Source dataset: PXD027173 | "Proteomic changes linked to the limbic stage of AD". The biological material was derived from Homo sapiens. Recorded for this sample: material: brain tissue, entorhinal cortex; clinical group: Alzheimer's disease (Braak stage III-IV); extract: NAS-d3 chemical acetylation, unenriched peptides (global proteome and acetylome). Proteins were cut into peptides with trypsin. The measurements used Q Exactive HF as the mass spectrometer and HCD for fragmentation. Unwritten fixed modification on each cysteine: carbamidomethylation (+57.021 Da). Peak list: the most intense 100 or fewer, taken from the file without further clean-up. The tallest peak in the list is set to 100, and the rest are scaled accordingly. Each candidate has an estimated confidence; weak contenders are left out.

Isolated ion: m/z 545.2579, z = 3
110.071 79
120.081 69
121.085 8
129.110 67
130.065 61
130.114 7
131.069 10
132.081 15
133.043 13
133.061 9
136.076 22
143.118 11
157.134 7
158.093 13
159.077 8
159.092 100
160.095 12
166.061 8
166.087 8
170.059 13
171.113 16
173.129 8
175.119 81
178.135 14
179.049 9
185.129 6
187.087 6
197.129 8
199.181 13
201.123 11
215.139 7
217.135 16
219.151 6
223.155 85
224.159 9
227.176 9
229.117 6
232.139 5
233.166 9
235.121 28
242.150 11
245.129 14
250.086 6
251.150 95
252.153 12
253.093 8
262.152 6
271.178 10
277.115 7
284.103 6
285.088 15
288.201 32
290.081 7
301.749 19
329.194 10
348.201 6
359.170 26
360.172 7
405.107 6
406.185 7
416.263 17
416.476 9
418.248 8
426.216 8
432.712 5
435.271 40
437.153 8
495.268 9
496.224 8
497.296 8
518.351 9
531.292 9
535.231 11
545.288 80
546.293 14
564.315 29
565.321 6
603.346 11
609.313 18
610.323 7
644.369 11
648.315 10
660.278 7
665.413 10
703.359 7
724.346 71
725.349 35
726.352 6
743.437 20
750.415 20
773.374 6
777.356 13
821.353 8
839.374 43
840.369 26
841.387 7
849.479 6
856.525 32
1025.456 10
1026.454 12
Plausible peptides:
* HIPFNWDCEFIR (near certain, 99%)
Elemental formula: C76H104N20O19S
Theoretical neutral mass: 1632.7507 Da
Intensity explained: 53%
Backbone bonds with an ion: 10 of 11
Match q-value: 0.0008
Protein's organism: Homo sapiens
Observed mass: 1632.752 Da
Termini: one end was not made by the enzyme
Order taken from the database: H1-I2
Peak labels:
  175.119 y1
  288.201 y2
  435.271 y3
  564.315 y4
  724.346 y5
  839.374 y6
  1025.456 y7
  251.150 b2
  348.201 b3
  495.268 b4
  609.313 b5
  158.093 y1-NH3
  271.178 y2-NH3
  418.248 y3-NH3
  821.353 y6-H2O
  223.155 a2
  217.135 internal PF-CO
  245.129 internal PF
  290.081 internal CE
  359.170 internal PFN
  405.107 internal DCE
  660.278 internal PFNWD
  110.071 immonium H
  120.081 immonium F
  133.043 immonium C(cam)
  159.092 immonium W
  121.085 immonium F isotope
  160.095 immonium W isotope
  224.159 a2 isotope
  252.153 b2 isotope
  360.172 internal PFN isotope
  565.321 y4 isotope
  725.349 y5 isotope
  726.352 y5 2nd isotope
  1026.454 y7 isotope